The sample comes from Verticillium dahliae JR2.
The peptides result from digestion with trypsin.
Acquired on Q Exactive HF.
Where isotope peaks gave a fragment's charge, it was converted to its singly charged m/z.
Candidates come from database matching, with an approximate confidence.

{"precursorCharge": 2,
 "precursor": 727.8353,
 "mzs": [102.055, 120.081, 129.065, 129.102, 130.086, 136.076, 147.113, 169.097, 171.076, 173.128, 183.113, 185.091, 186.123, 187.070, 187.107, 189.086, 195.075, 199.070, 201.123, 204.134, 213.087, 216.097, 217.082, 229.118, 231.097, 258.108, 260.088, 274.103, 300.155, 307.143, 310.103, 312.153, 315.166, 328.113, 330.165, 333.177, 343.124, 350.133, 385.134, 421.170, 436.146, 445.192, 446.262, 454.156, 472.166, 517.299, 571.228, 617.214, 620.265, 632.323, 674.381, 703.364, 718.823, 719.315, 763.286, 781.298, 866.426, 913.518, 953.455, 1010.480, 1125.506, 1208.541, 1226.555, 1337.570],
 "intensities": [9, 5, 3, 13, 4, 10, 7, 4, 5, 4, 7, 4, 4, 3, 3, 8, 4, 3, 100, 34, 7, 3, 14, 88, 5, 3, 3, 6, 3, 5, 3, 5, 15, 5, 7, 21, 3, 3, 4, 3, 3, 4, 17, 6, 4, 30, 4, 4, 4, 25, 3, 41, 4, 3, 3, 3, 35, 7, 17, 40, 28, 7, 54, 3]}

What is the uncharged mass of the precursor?
1453.656 Da, from (m/z − 1.00728) × 2.

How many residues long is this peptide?
It contains 14 residues.

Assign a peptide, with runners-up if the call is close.
- VETDGSYADALEGK 0.99

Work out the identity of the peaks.
201.123 -> a2, 229.118 -> b2, 1226.555 -> y12, 703.364 -> y7, 1010.480 -> y10, 866.426 -> y8, 204.134 -> y2, 517.299 -> y5, 1125.506 -> y11, 632.323 -> y6, 333.177 -> y3, 446.262 -> y4, 953.455 -> y9, 315.166 -> y3-H2O, 217.082 -> int TD, 129.102 -> y1-H2O, 136.076 -> immonium Y, 102.055 -> immonium E, 189.086 -> int TD-CO, 330.165 -> b3, 147.113 -> y1, 213.087 -> int ET-H2O, 1208.541 -> y12-H2O, 274.103 -> int TDG, 231.097 -> int ET, 312.153 -> b3-H2O, 130.086 -> y1-NH3, 445.192 -> b4, 186.123 -> y2-H2O, 187.070 -> int AD, 300.155 -> int DAL, 199.070 -> int TD-H2O, 258.108 -> int ADA, 187.107 -> y2-NH3, 350.133 -> int YAD, 260.088 -> int DGS, 421.170 -> int YADA

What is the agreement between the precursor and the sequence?
The computed m/z is 727.8359; the error is therefore -0.8 ppm.

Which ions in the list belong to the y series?
y1, y2, y3, y4, y5, y6, y7, y8, y9, y10, y11 and y12.

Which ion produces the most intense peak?
m/z 201.123 represents a2, namely the first 2 residues (VE), charge 1+, minus CO.

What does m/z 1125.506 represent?
m/z 1125.506 is due to y11, that is, the last 11 residues (DGSYADALEGK), charge 1+.